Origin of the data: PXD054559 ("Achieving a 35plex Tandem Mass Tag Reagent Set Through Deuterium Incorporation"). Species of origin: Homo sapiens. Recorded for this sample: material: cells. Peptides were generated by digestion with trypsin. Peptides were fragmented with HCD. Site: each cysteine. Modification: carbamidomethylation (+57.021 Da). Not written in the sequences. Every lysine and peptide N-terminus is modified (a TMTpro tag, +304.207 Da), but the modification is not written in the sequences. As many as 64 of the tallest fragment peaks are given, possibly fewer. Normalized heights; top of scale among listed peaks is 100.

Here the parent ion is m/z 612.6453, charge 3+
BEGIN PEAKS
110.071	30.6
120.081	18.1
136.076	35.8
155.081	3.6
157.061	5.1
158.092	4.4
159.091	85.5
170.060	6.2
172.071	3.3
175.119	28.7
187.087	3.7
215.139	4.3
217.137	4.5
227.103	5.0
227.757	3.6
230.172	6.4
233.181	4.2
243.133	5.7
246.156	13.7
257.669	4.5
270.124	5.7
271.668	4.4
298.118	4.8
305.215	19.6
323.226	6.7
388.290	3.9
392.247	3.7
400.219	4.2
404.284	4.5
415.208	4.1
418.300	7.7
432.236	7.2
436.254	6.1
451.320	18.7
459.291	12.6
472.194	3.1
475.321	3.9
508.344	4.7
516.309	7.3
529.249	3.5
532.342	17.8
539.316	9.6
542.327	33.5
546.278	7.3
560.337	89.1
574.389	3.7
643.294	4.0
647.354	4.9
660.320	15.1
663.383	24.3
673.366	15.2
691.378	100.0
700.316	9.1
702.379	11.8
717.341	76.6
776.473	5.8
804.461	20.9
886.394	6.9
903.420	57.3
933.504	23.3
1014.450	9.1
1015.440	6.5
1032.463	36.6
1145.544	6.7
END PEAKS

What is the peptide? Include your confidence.
  PGTMIEWGNNWAR | 99%

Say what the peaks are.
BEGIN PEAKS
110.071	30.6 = unknown
120.081	18.1 = unknown
136.076	35.8 = unknown
155.081	3.6 = unknown
157.061	5.1 = unknown
158.092	4.4 = y1-NH3
159.091	85.5 = W immonium
170.060	6.2 = unknown
172.071	3.3 = GN internal
175.119	28.7 = y1
187.087	3.7 = unknown
215.139	4.3 = IE-CO internal
217.137	4.5 = unknown
227.103	5.0 = unknown
227.757	3.6 = unknown
230.172	6.4 = unknown
233.181	4.2 = unknown
243.133	5.7 = IE internal
246.156	13.7 = y2
257.669	4.5 = unknown
270.124	5.7 = unknown
271.668	4.4 = unknown
298.118	4.8 = unknown
305.215	19.6 = cleaved tag
323.226	6.7 = unknown
388.290	3.9 = unknown
392.247	3.7 = unknown
400.219	4.2 = unknown
404.284	4.5 = unknown
415.208	4.1 = y3-NH3
418.300	7.7 = unknown
432.236	7.2 = y3
436.254	6.1 = unknown
451.320	18.7 = unknown
459.291	12.6 = b2
472.194	3.1 = WGNN internal
475.321	3.9 = unknown
508.344	4.7 = unknown
516.309	7.3 = unknown
529.249	3.5 = y4-NH3
532.342	17.8 = a3
539.316	9.6 = unknown
542.327	33.5 = b3-H2O
546.278	7.3 = y4
560.337	89.1 = b3
574.389	3.7 = unknown
643.294	4.0 = y5-NH3
647.354	4.9 = unknown
660.320	15.1 = y5
663.383	24.3 = a4
673.366	15.2 = b4-H2O
691.378	100.0 = b4
700.316	9.1 = y6-NH3
702.379	11.8 = unknown
717.341	76.6 = y6
776.473	5.8 = unknown
804.461	20.9 = b5
886.394	6.9 = y7-NH3
903.420	57.3 = y7
933.504	23.3 = b6
1014.450	9.1 = y8-H2O
1015.440	6.5 = y8-NH3
1032.463	36.6 = y8
1145.544	6.7 = y9
END PEAKS

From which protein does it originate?
Protein NipSnap homolog 1 (NIPSNAP1, Q9BPW8), residues 194 to 206.